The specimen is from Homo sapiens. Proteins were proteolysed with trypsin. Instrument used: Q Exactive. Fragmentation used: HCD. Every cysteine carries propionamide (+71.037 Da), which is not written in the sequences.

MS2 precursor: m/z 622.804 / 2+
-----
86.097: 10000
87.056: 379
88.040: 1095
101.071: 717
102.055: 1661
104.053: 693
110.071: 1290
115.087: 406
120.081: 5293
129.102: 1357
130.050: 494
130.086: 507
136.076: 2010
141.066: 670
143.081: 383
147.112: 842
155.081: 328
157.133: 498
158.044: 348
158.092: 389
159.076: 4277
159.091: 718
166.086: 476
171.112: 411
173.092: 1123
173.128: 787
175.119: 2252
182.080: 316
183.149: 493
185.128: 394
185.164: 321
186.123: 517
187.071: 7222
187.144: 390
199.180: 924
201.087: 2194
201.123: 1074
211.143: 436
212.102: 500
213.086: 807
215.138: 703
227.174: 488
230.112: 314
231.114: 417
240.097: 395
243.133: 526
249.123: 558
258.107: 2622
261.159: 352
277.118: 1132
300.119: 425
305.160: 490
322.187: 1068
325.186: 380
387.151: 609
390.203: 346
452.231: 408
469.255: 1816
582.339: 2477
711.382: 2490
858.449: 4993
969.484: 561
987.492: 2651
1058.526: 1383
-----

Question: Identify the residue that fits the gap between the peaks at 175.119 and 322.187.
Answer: The interval measures 147.068 and matches phenylalanine (F), residue mass 147.068.

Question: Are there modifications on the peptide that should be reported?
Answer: No reportable modification.

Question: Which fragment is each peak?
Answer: y1 = 175.119, y2 = 322.187, y3 = 469.255, y4 = 582.339, y5 = 711.382, y6 = 858.449, y7 = 987.492, y8 = 1058.526, b2 = 187.071, b3 = 258.107, b4 = 387.151, y1-NH3 = 158.092, y2-NH3 = 305.160, y3-NH3 = 452.231, y7-H2O = 969.484, b3-H2O = 240.097, a1 = 88.040, a2 = 159.076, a3 = 230.112, internal AA-CO = 115.087, internal AA = 143.081, internal AE-CO = 173.092, internal AE = 201.087, internal EL-CO = 215.138, internal EL = 243.133, internal EF-CO = 249.123, internal LF = 261.159, internal EF = 277.118, internal FEL = 390.203, imm. L/I = 86.097, imm. E = 102.055, imm. F = 120.081

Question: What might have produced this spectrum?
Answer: DAAEFELFFR - high, 99%